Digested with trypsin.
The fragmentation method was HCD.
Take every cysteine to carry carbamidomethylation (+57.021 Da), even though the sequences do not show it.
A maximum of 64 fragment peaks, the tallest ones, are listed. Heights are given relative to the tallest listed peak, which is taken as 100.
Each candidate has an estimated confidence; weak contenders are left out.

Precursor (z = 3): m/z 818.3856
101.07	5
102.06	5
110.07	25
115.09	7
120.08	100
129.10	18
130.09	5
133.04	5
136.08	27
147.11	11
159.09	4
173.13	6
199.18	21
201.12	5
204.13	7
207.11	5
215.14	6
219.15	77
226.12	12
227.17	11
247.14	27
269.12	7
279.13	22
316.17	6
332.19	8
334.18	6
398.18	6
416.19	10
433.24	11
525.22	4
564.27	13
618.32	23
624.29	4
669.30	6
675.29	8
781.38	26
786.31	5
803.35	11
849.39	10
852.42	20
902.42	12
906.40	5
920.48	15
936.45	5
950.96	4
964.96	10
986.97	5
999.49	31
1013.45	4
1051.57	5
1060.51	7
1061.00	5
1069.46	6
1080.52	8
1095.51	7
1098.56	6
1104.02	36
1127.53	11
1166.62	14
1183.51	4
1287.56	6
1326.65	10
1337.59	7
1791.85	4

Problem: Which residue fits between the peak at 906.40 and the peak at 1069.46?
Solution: That is a gap of 163.06, so it matches tyrosine (Y) (residue mass 163.06).

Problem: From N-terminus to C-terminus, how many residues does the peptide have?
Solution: Residues: 23.

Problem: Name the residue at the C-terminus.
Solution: Lysine, K.

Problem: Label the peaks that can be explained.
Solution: 101.07 immonium Q, 102.06 immonium E, 120.08 immonium F, 129.10 y1-H2O+, 130.09 y1-NH3+, 133.04 immonium C(cam), 136.08 immonium Y, 147.11 y1+, 173.13 int. TV-CO, 199.18 a2+, 201.12 int. TV, 204.13 y2+, 219.15 int. VF-CO, 227.17 b2+, 247.14 int. VF, 332.19 y4+, 433.24 y5+, 618.32 y7+, 781.38 y8+, 852.42 y9+, 906.40 b8+, 999.49 y10+, 1069.46 b9+, 1098.56 y11+, 1183.51 b10+, 1337.59 b12-H2O+

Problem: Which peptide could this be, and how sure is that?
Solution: LIEGCFEGYNATVFAYGQTGAGK
ID confidence: firm, 99%